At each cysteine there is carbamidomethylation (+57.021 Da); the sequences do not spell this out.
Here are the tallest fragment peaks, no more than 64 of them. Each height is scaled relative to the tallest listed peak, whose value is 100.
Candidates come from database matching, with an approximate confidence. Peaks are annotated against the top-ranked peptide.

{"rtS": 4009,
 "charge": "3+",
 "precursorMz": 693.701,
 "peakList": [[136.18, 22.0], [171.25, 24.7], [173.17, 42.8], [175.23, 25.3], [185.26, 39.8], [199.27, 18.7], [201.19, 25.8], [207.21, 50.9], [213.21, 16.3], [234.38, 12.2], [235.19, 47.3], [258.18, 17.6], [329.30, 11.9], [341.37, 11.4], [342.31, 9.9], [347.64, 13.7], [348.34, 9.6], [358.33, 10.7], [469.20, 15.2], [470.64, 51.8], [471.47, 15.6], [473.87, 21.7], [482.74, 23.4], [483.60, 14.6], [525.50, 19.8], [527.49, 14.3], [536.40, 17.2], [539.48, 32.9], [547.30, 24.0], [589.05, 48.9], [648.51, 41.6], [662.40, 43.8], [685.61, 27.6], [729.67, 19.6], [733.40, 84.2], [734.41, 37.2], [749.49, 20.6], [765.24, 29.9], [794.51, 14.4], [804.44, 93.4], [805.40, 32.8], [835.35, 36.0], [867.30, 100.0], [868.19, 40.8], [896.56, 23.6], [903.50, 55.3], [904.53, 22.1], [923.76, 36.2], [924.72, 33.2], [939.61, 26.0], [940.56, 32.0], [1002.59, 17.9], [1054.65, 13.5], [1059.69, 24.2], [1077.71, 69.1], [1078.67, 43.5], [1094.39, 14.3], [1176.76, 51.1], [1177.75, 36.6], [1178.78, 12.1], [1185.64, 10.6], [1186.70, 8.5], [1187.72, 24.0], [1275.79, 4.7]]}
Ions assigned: 175.23: y(1) +R, 547.30: y(4) +ENE, 662.40: y(5) +D, 733.40: y(6) +A, 804.44: y(7) +A, 903.50: y(8) +V, 1002.59: y(9) +V, 173.17: b(2) +TA, 536.40: b(5) +LLH, 482.74: b(9)^2, 1077.71: b(10) +I, 539.48: b(10)^2, 1176.76: b(11) +V, 589.05: b(11)^2, 1275.79: b(12) +V, 473.87: b(9)-H2O^2, 1059.69: b(10)-H2O, 258.18: a(3), 734.41: y(6) isotope, 805.40: y(7) isotope, 904.53: y(8) isotope, 1078.67: b(10) isotope, 1177.75: b(11) isotope
Candidate sequences:
  TALLHPFSPIVVAADENER (prob. 0.99)
Elemental formula: C93H147N25O29 | Monoisotopic mass: 2078.0797 Da | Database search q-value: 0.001 | Residues the ladder does not order: T1-A2, L3-H5, P6-P9, E16-E18

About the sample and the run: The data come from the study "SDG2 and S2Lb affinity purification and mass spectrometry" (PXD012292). Sample source (organism): Arabidopsis thaliana. Sample details: material: seedlings; time: 10 days old. Digested with trypsin. Acquisition instrument: Orbitrap Fusion. Fragment masses are of low resolution, good to about 0.5 m/z.